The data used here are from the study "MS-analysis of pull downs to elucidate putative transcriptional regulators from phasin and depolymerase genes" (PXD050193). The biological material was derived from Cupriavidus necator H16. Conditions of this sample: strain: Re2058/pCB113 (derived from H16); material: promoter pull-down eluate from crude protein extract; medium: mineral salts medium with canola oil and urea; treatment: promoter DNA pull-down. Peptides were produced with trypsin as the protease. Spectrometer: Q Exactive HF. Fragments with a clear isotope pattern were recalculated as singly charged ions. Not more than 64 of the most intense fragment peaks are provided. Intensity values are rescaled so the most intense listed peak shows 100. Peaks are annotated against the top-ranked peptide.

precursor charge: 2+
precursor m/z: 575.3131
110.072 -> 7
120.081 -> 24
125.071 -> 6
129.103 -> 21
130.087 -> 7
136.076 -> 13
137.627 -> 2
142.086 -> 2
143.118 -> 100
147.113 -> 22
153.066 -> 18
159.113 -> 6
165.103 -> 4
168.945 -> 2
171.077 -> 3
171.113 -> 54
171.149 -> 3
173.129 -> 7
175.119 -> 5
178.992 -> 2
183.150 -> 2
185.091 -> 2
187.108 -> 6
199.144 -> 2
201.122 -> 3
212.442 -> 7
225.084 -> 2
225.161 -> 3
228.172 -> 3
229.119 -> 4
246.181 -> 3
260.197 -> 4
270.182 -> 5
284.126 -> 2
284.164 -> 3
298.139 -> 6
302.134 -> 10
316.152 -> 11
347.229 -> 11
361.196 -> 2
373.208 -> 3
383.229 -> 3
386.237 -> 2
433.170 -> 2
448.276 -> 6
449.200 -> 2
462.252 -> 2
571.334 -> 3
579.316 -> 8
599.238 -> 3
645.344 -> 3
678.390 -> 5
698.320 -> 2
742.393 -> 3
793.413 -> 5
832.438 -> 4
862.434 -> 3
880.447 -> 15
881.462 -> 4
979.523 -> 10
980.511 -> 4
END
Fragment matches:
129.103 → y1-H2O
130.087 → y1-NH3
143.118 → a2
147.113 → y1
159.113 → int VS-CO
171.113 → b2
171.149 → int VV-CO
173.129 → int TV-CO
187.108 → int VS
199.144 → int VV
201.122 → int TV
228.172 → y2-H2O
246.181 → y2
270.182 → b3
284.126 → int VSD-H2O
302.134 → int VSD
347.229 → y3
448.276 → y4
579.316 → y5
678.390 → y6
793.413 → y7
862.434 → y8-H2O
880.447 → y8
979.523 → y9
Sequence: AVVSDVMTTVK
Reliability: firm
PTMs: none
Theoretical neutral mass: 1148.6111 Da
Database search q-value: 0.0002
Taxon: Cupriavidus necator
Precursor neutral mass: 1148.612 Da
Order not shown by the fragments: A1-V2